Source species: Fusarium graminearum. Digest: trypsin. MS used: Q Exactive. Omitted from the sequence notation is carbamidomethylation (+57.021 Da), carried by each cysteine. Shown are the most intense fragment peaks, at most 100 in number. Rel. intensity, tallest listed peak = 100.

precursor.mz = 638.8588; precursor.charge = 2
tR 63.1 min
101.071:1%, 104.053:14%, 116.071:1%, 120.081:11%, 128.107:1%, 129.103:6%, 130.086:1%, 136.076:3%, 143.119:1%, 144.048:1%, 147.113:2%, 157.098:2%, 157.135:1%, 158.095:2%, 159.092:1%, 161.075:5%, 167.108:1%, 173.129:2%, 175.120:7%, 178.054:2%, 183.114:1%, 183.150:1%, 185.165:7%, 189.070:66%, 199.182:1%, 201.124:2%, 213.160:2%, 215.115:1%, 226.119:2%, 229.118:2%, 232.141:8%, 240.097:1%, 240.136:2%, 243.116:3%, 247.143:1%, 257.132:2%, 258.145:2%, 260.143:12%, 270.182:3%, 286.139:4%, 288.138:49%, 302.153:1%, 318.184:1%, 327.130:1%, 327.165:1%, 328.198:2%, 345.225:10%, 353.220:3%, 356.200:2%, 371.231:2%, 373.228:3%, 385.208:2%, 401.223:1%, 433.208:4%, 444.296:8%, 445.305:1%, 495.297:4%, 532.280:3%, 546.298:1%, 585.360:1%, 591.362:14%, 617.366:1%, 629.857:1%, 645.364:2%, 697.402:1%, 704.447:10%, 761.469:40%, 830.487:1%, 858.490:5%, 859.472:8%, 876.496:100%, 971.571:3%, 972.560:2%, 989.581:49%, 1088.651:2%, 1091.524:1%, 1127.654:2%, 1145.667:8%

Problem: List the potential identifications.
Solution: MGVLN(deam)GLFVLGR, probability 99%

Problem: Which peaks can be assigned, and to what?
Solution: imm. M = 104.053; imm. F = 120.081; int GV-CO = 129.103; int GV = 157.098; y1-NH3+ = 158.095; a2+ = 161.075; y1+ = 175.120; int VL-CO = 185.165; b2+ = 189.070; int LN(deam)-CO = 201.124; int VL = 213.160; y2-NH3+ = 215.115; int LN(deam) = 229.118; y2+ = 232.141; int FV = 247.143; a3+ = 260.143; int GVL = 270.182; int LN(deam)G = 286.139; b3+ = 288.138; int GLF = 318.184; y3-NH3+ = 328.198; y3+ = 345.225; a4+ = 373.228; int GVLN(deam) = 385.208; b4+ = 401.223; int N(deam)GLF = 433.208; y4+ = 444.296; y9++ = 495.297; y5+ = 591.362; parent-H2O++ = 629.857; y6+ = 704.447; y7+ = 761.469; y8-NH3+ = 859.472; y8+ = 876.496; y9-NH3+ = 972.560; y9+ = 989.581; y10+ = 1088.651; y11+ = 1145.667

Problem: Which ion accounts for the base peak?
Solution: m/z 876.496 corresponds to y8+, i.e. the last 8 residues (NGLFVLGR), charge 1+.